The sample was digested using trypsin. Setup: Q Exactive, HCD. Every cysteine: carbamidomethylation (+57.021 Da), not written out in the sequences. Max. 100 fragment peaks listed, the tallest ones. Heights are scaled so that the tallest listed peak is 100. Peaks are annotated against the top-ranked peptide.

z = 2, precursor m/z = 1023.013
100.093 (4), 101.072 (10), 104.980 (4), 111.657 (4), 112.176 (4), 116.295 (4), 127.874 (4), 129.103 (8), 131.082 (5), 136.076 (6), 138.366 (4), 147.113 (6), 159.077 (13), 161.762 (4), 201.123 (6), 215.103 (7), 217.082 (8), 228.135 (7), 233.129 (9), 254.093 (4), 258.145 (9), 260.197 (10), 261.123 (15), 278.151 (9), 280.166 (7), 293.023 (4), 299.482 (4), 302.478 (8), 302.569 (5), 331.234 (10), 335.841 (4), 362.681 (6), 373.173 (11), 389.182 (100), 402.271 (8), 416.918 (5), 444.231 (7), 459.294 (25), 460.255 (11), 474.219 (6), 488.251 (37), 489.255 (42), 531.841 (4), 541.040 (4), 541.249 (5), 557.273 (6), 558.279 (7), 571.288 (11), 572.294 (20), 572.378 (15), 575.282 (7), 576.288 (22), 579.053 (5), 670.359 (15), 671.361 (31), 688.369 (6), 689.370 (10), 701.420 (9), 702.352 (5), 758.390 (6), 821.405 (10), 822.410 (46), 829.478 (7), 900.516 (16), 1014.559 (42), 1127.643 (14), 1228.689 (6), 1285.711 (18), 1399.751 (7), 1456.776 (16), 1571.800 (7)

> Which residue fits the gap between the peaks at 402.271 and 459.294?
It works out to 57.023, which fits glycine (G) (residue mass 57.021).

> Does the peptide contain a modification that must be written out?
No, none to report.

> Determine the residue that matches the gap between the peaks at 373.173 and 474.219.
Gap 101.046: threonine (T), residue mass 101.048.

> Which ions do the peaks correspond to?
101.072 -> immonium Q, 129.103 -> y1-H2O, 131.082 -> a2, 147.113 -> y1, 159.077 -> b2, 258.145 -> b3, 260.197 -> y2, 331.234 -> y3, 373.173 -> b4, 402.271 -> y4, 459.294 -> y5, 474.219 -> b5, 572.378 -> y6, 701.420 -> y7, 829.478 -> y8, 900.516 -> y9, 1014.559 -> y10, 1127.643 -> y11, 1228.689 -> y12, 1285.711 -> y13, 1399.751 -> y14, 1456.776 -> y15, 1571.800 -> y16

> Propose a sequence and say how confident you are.
SAVDTDGNGTINAQELGAALK [very high]